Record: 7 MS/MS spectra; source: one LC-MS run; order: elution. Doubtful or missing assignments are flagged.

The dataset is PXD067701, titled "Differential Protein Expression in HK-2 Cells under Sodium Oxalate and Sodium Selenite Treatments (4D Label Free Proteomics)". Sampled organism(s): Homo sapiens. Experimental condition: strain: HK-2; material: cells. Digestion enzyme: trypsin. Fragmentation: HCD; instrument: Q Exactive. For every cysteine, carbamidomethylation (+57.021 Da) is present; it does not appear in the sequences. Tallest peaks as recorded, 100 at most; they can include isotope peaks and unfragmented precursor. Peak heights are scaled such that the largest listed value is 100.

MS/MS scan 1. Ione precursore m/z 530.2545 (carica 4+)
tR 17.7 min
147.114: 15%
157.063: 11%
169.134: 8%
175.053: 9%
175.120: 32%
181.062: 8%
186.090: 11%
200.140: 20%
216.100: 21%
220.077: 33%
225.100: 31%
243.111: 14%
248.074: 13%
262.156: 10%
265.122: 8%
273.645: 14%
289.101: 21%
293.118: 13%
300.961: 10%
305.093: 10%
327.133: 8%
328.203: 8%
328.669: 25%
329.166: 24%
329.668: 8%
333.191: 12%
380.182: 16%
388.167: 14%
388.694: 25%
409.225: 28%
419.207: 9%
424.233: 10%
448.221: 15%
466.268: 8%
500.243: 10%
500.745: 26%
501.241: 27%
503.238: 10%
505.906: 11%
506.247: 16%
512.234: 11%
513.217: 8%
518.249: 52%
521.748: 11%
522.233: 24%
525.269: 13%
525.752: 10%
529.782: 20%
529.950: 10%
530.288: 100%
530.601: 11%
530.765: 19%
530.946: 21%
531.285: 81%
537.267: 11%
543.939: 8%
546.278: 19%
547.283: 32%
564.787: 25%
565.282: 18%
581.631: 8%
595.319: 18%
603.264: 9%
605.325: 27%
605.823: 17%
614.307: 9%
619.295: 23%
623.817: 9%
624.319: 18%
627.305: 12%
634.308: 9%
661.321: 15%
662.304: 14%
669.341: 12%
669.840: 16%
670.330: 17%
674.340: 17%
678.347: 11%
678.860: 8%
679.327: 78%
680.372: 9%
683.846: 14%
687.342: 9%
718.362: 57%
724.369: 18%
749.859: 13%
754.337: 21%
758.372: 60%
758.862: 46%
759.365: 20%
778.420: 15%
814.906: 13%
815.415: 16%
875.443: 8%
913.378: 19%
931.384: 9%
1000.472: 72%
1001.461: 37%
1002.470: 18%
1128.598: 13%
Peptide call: CSGANICQVKPNDQHFSR
Conf.: very high
Mods: only the fixed ones; Formula: C86H136N30O29S2; Theoretical neutral mass: 2116.9531 Da; Observed mass: 2116.989 Da
Fragment assignments:
175.120,y1
262.156,y2
409.225,y3
546.278,y4
273.645,y4^2+
674.340,y5
1000.472,y8
500.745,y8^2+
564.787,y9^2+
614.307,y10^2+
678.347,y11^2+
758.372,y12^2+
505.906,y12^3+
814.906,y13^2+
581.631,y14^3+
624.319,y16^3+
248.074,b2
305.093,b3
603.264,b6
328.669,y5-H2O^2+
329.166,y5-NH3^2+
605.325,y10-H2O^2+
669.341,y11-H2O^2+
669.840,y11-NH3^2+
749.859,y12-NH3^2+
220.077,a2
525.752,p-H2O^4+
216.100,int. SGA
243.111,int. GAN
327.133,int. PND
388.167,int. NIC
329.668,y5-NH3^2+ iso1
605.823,y10-H2O^2+ iso1

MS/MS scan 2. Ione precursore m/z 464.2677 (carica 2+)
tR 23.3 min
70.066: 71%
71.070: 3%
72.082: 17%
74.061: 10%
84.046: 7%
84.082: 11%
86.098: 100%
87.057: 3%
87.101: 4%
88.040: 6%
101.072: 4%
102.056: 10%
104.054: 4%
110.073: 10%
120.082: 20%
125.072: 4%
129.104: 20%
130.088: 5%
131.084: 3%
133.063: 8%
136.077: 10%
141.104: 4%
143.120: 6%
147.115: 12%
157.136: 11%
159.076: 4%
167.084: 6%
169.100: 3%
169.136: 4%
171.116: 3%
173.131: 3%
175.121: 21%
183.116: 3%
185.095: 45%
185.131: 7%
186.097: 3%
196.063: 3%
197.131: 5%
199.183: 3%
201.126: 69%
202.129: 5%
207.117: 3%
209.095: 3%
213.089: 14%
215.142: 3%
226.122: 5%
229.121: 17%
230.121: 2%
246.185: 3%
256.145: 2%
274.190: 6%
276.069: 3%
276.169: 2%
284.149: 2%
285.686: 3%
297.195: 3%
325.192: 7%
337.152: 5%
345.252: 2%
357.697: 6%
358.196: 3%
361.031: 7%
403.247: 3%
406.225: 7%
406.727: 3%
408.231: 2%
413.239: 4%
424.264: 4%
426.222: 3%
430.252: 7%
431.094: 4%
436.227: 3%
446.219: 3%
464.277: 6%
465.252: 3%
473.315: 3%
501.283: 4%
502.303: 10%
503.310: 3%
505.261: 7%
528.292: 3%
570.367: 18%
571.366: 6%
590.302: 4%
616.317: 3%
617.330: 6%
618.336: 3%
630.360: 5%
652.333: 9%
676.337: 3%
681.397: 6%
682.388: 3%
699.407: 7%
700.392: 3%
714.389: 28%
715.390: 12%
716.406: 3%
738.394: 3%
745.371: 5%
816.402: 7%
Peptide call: DIEPGAVVK
Conf.: moderate
Observed mass: 926.521 Da
Fragment assignments:
147.115,y1
246.185,y2
345.252,y3
473.315,y5
570.367,y6
285.686,y6^2+
699.407,y7
229.121,b2
129.104,y1-H2O
130.088,y1-NH3
681.397,y7-H2O
682.388,y7-NH3
88.040,a1
201.126,a2
143.120,int. AV-CO
171.116,int. AV
226.122,int. PGA
325.192,int. PGAV
424.264,int. PGAVV
70.066,imm(P)
72.082,imm(V)
84.046,imm(E-H2O)
84.082,imm(K-NH3)
86.098,imm(L/I)
102.056,imm(E)
71.070,imm(P) iso1
87.101,imm(L/I) iso1
202.129,a2 iso1
571.366,y6 iso1

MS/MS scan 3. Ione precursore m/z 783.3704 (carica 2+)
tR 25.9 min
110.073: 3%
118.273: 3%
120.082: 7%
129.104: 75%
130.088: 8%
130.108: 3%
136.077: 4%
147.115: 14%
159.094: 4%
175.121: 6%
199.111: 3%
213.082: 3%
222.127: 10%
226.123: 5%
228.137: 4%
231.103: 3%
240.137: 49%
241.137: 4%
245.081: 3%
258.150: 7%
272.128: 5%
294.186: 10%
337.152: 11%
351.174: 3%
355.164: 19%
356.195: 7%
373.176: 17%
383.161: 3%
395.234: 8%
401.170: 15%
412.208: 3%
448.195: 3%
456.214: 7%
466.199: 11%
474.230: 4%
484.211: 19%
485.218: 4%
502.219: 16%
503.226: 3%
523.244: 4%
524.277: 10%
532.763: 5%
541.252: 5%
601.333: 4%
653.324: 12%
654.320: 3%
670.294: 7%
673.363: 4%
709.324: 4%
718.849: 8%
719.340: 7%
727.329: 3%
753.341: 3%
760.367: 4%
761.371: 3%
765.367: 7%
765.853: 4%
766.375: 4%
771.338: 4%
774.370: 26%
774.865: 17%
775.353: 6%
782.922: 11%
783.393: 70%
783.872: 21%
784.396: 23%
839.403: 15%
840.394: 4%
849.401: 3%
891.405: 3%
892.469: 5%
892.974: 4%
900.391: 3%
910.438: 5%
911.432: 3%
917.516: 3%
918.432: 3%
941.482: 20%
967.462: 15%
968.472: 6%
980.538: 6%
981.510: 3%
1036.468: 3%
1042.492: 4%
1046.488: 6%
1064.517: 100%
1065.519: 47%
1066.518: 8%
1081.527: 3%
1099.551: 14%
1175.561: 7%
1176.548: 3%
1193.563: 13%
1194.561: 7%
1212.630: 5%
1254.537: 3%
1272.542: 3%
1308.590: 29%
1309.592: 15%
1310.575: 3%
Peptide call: EKDEPGAWEETFK
Conf.: very high
Mods: none; Formula: C70H100N16O25; Theoretical neutral mass: 1564.7046 Da; Observed mass: 1564.726 Da
Fragment assignments:
147.115,y1
294.186,y2
395.234,y3
524.277,y4
653.324,y5
839.403,y6
910.438,y7
967.462,y8
1064.517,y9
532.763,y9^2+
1193.563,y10
1308.590,y11
718.849,y12^2+
258.150,b2
373.176,b3
502.219,b4
727.329,b7
1272.542,b11
129.104,y1-H2O
130.088,y1-NH3
1175.561,y10-H2O
1176.548,y10-NH3
240.137,b2-H2O
355.164,b3-H2O
484.211,b4-H2O
709.324,b7-H2O
1254.537,b11-H2O
774.370,p-H2O^2+
226.123,int. PGA
245.081,int. DE
670.294,int. PGAWEE
120.082,imm(F)
159.094,imm(W)
130.108,y1-H2O iso1
485.218,b4-H2O iso1
503.226,b4 iso1
774.865,p-H2O^2+ iso1
968.472,y8 iso1
1065.519,y9 iso1
1066.518,y9 iso2
1194.561,y10 iso1
1309.592,y11 iso1

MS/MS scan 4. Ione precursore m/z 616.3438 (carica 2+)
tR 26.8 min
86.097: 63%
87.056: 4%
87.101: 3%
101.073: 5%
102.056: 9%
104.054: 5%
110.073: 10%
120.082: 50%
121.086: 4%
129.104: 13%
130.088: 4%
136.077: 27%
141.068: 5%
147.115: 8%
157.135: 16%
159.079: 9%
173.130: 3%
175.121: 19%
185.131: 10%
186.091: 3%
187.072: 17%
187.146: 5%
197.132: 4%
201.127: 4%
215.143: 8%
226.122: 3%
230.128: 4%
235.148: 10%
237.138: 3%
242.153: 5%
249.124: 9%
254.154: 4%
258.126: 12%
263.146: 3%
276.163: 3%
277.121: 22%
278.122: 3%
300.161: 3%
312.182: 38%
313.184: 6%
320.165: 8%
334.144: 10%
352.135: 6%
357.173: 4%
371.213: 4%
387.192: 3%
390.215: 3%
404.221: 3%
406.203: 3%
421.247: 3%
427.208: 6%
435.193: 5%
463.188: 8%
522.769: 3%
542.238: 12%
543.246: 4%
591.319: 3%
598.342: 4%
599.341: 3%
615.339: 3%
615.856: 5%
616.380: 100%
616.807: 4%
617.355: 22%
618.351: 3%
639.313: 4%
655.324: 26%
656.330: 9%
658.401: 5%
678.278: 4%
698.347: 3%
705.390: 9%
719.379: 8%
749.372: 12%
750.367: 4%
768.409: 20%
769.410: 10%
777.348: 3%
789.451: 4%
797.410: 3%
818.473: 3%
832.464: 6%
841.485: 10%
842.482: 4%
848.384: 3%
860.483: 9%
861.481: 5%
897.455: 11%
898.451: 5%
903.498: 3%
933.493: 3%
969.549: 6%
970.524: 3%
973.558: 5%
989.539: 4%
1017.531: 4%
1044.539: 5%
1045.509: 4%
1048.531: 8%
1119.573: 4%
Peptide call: LTNAIQDSLTR
Conf.: high
Mods: none; Formula: C51H90N16O19; Theoretical neutral mass: 1230.6568 Da; Observed mass: 1230.673 Da
Fragment assignments:
175.121,y1
276.163,y2
591.319,y5
719.379,y6
832.464,y7
903.498,y8
1017.531,y9
215.143,b2
197.132,b2-H2O
187.146,a2
86.097,imm(L/I)
87.056,imm(N)
101.073,imm(Q)
87.101,imm(L/I) iso1

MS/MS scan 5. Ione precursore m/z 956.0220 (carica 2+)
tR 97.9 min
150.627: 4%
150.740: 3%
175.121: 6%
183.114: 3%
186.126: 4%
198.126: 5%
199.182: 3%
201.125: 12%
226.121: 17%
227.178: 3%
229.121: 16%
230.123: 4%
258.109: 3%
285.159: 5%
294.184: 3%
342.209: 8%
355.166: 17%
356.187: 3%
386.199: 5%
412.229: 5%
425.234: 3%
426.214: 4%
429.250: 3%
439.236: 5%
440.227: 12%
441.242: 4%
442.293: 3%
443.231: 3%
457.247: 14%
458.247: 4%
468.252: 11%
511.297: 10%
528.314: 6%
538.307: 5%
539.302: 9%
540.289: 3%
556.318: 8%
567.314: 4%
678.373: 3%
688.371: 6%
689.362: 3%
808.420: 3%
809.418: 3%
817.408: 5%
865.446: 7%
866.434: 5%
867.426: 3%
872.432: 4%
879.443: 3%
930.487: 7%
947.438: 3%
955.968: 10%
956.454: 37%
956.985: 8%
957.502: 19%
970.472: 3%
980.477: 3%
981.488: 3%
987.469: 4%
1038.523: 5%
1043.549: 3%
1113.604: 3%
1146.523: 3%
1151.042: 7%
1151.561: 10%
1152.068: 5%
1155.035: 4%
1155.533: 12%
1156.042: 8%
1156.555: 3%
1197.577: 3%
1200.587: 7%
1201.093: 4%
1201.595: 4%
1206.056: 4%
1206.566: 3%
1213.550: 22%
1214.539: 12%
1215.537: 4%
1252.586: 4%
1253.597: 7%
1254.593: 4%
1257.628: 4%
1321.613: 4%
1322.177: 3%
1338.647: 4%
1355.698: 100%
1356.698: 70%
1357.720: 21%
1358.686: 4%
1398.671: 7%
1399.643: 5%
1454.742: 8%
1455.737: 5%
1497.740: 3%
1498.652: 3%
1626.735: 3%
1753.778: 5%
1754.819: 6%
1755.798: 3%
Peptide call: TGLNAVPSQILEGQWAAR
Conf.: high
Mods: none; Formula: C84H135N25O26; Theoretical neutral mass: 1910.0010 Da; Observed mass: 1910.029 Da
Fragment assignments:
175.121,y1
688.371,y6
817.408,y7
930.487,y8
1043.549,y9
1355.698,y12
678.373,y12^2+
386.199,b4
457.247,b5
556.318,b6
439.236,b5-H2O
440.227,b5-NH3
538.307,b6-H2O
429.250,a5
285.159,int. GLN
458.247,b5 iso1
1356.698,y12 iso1

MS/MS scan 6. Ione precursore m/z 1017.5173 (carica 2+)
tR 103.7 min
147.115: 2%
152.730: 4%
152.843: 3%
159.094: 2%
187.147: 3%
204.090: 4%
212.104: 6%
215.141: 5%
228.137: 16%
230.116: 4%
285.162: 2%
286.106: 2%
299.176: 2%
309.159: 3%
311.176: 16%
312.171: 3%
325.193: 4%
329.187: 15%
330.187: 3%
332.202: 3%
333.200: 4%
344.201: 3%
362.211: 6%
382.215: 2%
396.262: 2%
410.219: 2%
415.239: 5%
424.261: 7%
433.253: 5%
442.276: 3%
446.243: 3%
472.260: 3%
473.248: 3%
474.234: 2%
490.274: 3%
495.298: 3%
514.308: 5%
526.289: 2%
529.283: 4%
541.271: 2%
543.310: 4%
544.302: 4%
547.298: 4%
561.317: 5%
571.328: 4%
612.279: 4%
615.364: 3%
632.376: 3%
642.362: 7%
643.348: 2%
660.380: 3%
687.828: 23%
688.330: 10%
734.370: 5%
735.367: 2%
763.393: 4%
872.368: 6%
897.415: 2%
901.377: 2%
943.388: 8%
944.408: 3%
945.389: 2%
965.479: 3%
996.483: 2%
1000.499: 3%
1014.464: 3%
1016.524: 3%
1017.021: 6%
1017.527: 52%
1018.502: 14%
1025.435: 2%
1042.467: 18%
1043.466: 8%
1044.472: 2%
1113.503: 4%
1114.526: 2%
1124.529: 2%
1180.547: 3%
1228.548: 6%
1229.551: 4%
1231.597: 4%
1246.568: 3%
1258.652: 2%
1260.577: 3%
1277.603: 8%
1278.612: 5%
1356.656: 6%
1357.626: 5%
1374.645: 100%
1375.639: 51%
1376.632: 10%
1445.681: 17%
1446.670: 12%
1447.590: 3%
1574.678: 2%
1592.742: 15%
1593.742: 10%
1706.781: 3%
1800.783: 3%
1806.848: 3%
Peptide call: VQTIFAPPNTSDMEAVWK
Conf.: very high
Mods: none; Formula: C92H140N22O28S; Theoretical neutral mass: 2032.9928 Da; Observed mass: 2033.020 Da
Fragment assignments:
147.115,y1
333.200,y2
763.393,y6
1180.547,y10
1277.603,y11
1374.645,y12
687.828,y12^2+
1445.681,y13
1592.742,y14
1806.848,y16
228.137,b2
329.187,b3
442.276,b4
660.380,b6
415.239,y3-NH3
1260.577,y11-NH3
1356.656,y12-H2O
1357.626,y12-NH3
311.176,b3-H2O
424.261,b4-H2O
571.328,b5-H2O
642.362,b6-H2O
643.348,b6-NH3
187.147,int. TI-CO
212.104,int. PN
215.141,int. TI
230.116,int. QT
309.159,int. PPN
332.202,int. IFA
344.201,int. TIF-H2O
362.211,int. TIF
433.253,int. TIFA
490.274,int. QTIF
159.094,imm(W)
688.330,y12^2+ iso1
1278.612,y11 iso1
1375.639,y12 iso1
1376.632,y12 iso2
1593.742,y14 iso1

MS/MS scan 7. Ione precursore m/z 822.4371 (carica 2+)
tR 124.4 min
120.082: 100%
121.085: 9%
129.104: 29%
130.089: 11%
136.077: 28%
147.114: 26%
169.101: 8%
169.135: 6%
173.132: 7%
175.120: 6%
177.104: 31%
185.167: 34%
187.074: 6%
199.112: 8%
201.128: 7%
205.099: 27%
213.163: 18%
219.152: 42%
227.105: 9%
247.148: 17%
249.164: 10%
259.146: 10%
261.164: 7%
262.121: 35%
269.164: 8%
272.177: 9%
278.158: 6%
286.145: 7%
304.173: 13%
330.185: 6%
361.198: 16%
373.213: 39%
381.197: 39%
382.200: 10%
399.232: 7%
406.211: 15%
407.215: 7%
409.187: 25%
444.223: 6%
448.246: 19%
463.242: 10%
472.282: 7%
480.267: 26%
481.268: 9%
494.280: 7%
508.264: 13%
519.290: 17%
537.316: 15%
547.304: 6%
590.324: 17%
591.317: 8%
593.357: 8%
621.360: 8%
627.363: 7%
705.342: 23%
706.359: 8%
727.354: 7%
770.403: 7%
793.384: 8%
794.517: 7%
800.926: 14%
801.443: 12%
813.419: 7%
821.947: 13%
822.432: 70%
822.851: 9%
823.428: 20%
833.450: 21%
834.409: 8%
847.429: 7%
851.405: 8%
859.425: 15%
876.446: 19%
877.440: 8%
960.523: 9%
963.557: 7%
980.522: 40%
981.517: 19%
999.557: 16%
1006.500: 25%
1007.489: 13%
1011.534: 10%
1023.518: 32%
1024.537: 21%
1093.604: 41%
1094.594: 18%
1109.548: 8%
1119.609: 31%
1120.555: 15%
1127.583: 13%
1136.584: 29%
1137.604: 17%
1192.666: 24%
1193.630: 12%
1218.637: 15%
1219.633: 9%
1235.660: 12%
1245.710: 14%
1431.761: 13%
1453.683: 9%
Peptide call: GFGFVLFK[Carbamyl]DAASVDK
Conf.: high
Mods: carbamylation on K8; Formula: C77H114N18O22; Theoretical neutral mass: 1642.8355 Da; Observed mass: 1642.860 Da
Fragment assignments:
147.114,y1
448.246,y4
519.290,y5
590.324,y6
705.342,y7
876.446,y8
1023.518,y9
1136.584,y10
1235.660,y11
205.099,b2
262.121,b3
409.187,b4
508.264,b5
129.104,y1-H2O
130.089,y1-NH3
859.425,y8-NH3
1006.500,y9-NH3
1218.637,y11-NH3
177.104,a2
381.197,a4
480.267,a5
813.419,p-H2O^2+
822.432,p^2+
120.082,imm(F)
121.085,imm(F) iso1
382.200,a4 iso1
481.268,a5 iso1
1219.633,y11-NH3 iso1